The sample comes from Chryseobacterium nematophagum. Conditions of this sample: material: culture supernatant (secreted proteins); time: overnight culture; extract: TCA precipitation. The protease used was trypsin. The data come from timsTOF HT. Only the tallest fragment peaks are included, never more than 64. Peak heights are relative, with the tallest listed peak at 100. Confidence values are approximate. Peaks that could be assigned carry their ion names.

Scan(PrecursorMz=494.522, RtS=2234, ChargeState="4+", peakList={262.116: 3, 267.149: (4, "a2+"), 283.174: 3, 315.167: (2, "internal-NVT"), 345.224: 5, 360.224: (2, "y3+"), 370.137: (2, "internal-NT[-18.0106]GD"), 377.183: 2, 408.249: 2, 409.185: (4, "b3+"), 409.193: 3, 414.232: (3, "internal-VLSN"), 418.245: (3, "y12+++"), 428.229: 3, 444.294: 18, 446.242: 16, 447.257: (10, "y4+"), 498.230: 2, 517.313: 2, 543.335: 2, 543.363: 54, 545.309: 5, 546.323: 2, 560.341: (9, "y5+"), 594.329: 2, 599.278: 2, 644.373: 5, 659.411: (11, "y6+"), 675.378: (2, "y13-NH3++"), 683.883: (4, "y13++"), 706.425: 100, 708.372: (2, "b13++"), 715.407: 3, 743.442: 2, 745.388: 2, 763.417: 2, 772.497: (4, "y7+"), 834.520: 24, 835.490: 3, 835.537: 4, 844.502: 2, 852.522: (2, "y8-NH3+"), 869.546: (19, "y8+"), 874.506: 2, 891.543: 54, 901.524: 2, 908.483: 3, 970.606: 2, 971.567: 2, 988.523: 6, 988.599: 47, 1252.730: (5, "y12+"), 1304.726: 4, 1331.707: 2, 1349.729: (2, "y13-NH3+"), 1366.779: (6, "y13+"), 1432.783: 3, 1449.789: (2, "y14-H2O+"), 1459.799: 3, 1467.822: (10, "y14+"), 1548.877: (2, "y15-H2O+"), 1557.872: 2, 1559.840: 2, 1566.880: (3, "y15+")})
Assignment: FFNVTNT[-18.0106]GDKPLVLSNVK - low or FFNVTNTGD[-18.0106]KPLVLSNVK - very low
Neutral mass: 1974.059 Da